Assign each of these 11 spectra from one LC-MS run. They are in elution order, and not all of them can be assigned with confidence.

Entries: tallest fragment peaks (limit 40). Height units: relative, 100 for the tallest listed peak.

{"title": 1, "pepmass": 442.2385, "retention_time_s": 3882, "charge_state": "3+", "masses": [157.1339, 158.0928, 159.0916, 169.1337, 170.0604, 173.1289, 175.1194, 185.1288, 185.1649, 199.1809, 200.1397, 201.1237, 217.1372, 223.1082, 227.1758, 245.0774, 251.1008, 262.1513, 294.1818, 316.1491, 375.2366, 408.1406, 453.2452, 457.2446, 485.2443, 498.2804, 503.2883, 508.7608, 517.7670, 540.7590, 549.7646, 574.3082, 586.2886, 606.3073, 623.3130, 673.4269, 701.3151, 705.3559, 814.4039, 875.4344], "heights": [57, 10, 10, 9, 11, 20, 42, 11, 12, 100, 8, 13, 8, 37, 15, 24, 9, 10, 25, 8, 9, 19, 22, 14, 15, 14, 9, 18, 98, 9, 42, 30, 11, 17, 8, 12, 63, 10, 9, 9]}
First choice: LIESMAP[Oxidation]GIISR + a sodium ion in place of a proton (+21.982 Da) (site open)
Certainty: speculative
Other candidates: LIESM[Oxidation]APGIISR with a sodium ion in place of a proton (+21.982 Da) (unlocalised) (speculative)
Fragment matches, assuming the first: 158.0928 (y1-NH3), 175.1194 (y1), 199.1809 (a2), 227.1758 (b2), 262.1513 (y2), 375.2366 (y3), 540.7590 (y10-H2O++), 549.7646 (y10++), 606.3073 (y11++)

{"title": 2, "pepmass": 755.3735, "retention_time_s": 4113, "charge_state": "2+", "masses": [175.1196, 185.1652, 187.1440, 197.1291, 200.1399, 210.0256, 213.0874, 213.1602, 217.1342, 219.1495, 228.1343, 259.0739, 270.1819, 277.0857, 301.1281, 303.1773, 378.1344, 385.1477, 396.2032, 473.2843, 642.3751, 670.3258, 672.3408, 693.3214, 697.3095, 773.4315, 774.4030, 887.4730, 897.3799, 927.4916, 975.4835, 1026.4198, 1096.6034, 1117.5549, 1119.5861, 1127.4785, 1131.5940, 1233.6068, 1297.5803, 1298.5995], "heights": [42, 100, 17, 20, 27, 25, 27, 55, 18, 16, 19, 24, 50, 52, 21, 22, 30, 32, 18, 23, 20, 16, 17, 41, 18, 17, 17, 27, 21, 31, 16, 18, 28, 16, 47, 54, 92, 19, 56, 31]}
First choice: M[Oxidation]ETPFNSNVGIAGR selected as M+1
Certainty: firm
Calculated monoisotopic mass: 1507.7089 Da; Order taken from the database: M1-E2, P4-F5, S7-V9, G10-I11, A12-G13
Fragment matches: 175.1196 (y1), 213.0874 (b2-CH4SO), 259.0739 (b2-H2O), 270.1819 (internal VGI), 277.0857 (b2), 303.1773 (y3), 378.1344 (b3), 473.2843 (y5), 672.3408 (y13-H2O++), 773.4315 (y8), 887.4730 (y9), 1131.5940 (y11)

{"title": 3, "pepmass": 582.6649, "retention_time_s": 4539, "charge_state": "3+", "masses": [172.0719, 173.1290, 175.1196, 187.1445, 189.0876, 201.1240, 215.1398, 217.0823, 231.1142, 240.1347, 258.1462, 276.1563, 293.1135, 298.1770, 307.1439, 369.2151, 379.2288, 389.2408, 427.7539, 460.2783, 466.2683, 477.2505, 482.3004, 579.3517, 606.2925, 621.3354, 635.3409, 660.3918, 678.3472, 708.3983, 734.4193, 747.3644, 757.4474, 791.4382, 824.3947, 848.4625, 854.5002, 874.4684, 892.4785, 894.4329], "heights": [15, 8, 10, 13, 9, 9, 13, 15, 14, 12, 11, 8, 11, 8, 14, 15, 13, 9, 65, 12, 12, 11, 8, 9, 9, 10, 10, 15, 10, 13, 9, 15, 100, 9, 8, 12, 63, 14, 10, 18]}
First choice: LTKYEVGTPP[Oxidation]ALALEK
Certainty: tentative
Fragment matches: 187.1445 (a2), 215.1398 (b2), 258.1462 (y2-H2O), 276.1563 (y2), 293.1135 (internal YE), 298.1770 (internal P[Oxidation]AL), 369.2151 (internal P[Oxidation]ALA), 379.2288 (y7++), 389.2408 (y3), 427.7539 (y8++), 460.2783 (y4), 466.2683 (internal PP[Oxidation]ALA), 482.3004 (internal P[Oxidation]ALAL), 579.3517 (internal PP[Oxidation]ALAL), 635.3409 (b5), 757.4474 (y7), 791.4382 (b7), 854.5002 (y8), 874.4684 (b8-H2O), 892.4785 (b8)

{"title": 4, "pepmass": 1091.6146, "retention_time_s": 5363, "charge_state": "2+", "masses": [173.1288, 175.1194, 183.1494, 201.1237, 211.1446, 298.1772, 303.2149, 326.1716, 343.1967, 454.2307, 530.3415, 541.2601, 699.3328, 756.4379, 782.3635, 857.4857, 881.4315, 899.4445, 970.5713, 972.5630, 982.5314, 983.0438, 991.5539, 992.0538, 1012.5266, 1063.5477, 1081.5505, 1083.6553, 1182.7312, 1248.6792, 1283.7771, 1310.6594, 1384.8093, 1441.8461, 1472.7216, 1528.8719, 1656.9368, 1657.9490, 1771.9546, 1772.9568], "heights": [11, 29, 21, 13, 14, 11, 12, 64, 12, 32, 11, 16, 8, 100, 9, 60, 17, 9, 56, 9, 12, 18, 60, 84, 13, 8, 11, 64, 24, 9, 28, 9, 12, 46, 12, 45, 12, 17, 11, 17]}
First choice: none found

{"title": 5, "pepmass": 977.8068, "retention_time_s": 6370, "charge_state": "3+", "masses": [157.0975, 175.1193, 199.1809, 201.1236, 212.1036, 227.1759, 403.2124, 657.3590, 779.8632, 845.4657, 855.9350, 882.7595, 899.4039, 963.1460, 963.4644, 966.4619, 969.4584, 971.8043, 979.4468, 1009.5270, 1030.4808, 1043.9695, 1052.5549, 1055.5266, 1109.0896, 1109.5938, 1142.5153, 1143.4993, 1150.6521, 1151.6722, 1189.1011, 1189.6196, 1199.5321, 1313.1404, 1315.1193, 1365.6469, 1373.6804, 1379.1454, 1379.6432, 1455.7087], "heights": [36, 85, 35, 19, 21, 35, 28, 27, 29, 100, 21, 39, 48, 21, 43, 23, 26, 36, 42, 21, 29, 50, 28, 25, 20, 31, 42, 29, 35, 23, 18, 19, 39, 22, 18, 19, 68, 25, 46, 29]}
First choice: GVESC[Carbamidomethyl]C[Carbamidomethyl]LSFIVQRPTSNEPGFQLQR plus a sodium ion in place of a proton (+21.982 Da), site not determined
Certainty: tentative
Fragment matches: 157.0975 (b2), 175.1193 (y1), 201.1236 (internal LS), 779.8632 (b13++), 845.4657 (y7), 971.8043 (p-H2O+++), 979.4468 (b17++), 1043.9695 (b18++), 1052.5549 (y18++), 1109.0896 (y19++), 1109.5938 (y19++ M+1), 1189.1011 (y20++), 1315.1193 (b23++), 1373.6804 (y12), 1379.1454 (b24++), 1379.6432 (y23-NH3++)

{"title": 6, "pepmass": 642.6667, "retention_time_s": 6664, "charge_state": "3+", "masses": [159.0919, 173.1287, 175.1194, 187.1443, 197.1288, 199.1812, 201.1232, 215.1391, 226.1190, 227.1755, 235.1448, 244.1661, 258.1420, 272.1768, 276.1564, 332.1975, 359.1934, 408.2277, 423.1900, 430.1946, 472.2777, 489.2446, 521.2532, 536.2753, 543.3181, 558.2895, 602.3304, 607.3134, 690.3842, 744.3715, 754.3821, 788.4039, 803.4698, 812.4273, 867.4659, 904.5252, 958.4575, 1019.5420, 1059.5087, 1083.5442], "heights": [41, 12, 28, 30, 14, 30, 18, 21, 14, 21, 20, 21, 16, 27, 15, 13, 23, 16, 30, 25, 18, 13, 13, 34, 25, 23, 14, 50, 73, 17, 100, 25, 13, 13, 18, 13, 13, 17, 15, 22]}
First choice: KGDD[Methyl]KWVDTIFSLMEK
Certainty: speculative
Other candidates: KGD[Methyl]DKWVDTIFSLMEK (speculative); K[Methyl]GDDKWVDTIFSLMEK (speculative)
Fragment matches, assuming the first: 159.0919 (immonium W), 258.1420 (y2-H2O), 276.1564 (y2), 430.1946 (b4), 521.2532 (b9-H2O++), 558.2895 (b5), 607.3134 (y5), 744.3715 (b6), 754.3821 (y6), 867.4659 (y7), 958.4575 (b8), 1059.5087 (b9), 1083.5442 (y9)

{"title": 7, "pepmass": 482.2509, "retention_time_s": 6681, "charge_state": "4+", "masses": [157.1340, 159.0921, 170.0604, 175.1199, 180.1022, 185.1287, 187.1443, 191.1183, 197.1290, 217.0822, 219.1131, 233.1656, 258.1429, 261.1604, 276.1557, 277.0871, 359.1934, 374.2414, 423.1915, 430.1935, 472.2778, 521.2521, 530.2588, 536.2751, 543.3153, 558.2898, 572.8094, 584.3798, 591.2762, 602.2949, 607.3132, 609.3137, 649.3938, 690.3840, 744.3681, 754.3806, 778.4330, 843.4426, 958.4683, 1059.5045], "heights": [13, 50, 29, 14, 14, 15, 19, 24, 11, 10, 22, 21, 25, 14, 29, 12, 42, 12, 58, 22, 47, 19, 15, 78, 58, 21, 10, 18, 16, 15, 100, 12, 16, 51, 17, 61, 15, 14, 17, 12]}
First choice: none found

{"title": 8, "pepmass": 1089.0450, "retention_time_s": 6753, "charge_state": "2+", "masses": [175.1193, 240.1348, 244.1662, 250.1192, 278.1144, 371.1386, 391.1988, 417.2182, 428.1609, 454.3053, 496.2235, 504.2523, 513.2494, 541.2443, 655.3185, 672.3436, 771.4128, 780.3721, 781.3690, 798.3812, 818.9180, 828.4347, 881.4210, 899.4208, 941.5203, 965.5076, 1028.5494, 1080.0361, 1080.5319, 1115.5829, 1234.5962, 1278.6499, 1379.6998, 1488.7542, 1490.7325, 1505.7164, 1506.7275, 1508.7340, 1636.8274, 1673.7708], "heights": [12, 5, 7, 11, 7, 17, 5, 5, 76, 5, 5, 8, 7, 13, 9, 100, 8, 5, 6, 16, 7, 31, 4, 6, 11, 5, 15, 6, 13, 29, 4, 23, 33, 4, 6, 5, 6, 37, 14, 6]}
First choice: C[Pyro-carbamidomethyl]LNGLKETYSSLGVPASGNAR
Certainty: fair
Fragment matches: 175.1193 (y1), 371.1386 (b3), 417.2182 (y4), 428.1609 (b4), 504.2523 (y5), 513.2494 (a5), 541.2443 (b5), 655.3185 (y7-NH3), 672.3436 (y7), 771.4128 (y8), 780.3721 (b7-H2O), 798.3812 (b7), 818.9180 (y16++), 828.4347 (y9), 881.4210 (b8-H2O), 899.4208 (b8), 941.5203 (y10), 1028.5494 (y11), 1080.0361 (p-H2O++), 1080.5319 (p-NH3++), 1115.5829 (y12), 1278.6499 (y13), 1379.6998 (y14), 1490.7325 (y15-H2O), 1508.7340 (y15), 1636.8274 (y16)

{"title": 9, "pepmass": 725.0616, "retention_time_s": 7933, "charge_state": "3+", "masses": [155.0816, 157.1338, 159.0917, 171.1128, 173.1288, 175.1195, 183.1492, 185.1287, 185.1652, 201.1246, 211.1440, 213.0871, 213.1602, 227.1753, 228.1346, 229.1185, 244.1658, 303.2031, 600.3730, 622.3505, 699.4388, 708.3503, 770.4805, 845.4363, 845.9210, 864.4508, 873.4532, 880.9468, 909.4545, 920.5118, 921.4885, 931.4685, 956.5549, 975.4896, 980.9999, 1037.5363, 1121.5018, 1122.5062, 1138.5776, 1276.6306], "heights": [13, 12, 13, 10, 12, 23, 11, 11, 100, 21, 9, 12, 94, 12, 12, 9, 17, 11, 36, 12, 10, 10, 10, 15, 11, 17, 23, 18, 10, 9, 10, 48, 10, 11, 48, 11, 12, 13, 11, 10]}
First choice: VLVTASDVLHC[Carbamidomethyl]WAVPSLGVK and a sodium ion in place of a proton (+21.982 Da), position not fixed by the fragments
Certainty: good
Fragment matches: 159.0917 (immonium W), 171.1128 (internal AV), 173.1288 (internal VT-CO), 185.1652 (a2), 201.1246 (internal VT), 213.1602 (b2), 303.2031 (y3), 600.3730 (y6), 699.4388 (y7), 708.3503 (b7), 770.4805 (y8), 845.4363 (y15++), 880.9468 (y16++), 920.5118 (b9), 931.4685 (y17++), 956.5549 (y9), 980.9999 (y18++), 1037.5363 (y19++)

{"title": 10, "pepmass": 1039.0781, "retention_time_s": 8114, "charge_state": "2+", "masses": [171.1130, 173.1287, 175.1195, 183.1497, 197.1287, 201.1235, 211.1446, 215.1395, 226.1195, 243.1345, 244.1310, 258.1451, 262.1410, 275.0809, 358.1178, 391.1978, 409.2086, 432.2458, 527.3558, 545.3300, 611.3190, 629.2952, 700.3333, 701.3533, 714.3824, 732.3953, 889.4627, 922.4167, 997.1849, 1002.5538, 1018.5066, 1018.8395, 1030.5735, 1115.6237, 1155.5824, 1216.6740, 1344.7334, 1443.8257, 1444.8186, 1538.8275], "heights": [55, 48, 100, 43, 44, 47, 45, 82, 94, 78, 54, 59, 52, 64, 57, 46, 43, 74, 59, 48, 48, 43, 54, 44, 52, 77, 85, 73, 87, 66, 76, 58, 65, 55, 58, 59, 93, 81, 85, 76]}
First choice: EIFDKVQTIISEQLGVEK selected as M+1
Certainty: firm
Calculated monoisotopic mass: 2075.1150 Da; Order taken from the database: E1-I2, F3-K5, S11-Q13, G15-K18
Fragment matches: 215.1395 (a2), 243.1345 (b2), 258.1451 (y2-H2O), 391.1978 (internal FDK), 432.2458 (y4), 545.3300 (y5), 714.3824 (b6-H2O), 732.3953 (b6), 889.4627 (y8), 1002.5538 (y9), 1115.6237 (y10), 1216.6740 (y11), 1344.7334 (y12), 1443.8257 (y13), 1444.8186 (y13 M+1)

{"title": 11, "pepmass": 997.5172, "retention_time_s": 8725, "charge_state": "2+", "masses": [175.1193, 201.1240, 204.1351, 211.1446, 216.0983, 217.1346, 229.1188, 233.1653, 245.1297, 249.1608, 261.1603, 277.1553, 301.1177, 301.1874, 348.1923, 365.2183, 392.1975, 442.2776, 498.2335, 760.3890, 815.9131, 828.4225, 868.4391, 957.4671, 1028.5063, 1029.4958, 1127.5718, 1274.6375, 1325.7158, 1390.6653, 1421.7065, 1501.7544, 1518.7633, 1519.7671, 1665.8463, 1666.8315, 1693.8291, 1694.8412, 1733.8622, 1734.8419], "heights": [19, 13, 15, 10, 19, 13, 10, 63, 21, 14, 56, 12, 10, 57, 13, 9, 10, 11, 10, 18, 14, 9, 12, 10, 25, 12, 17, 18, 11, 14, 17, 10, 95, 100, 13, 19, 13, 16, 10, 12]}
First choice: FLSQPFFVAEIFTGSPGK + a sodium ion in place of a proton (+21.982 Da) (site open)
Certainty: good
Fragment matches: 201.1240 (internal LS), 204.1351 (y2), 216.0983 (internal SQ), 217.1346 (internal PF-CO), 233.1653 (a2), 245.1297 (internal PF), 261.1603 (b2), 301.1874 (y3), 348.1923 (b3), 392.1975 (internal PFF), 957.4671 (y9), 1028.5063 (y10), 1127.5718 (y11), 1274.6375 (y12), 1421.7065 (y13), 1518.7633 (y14), 1519.7671 (y14 M+1), 1693.8291 (b15), 1694.8412 (b15 M+1), 1733.8622 (y16)

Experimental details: Protease used: trypsin. Instrument used: Q Exactive.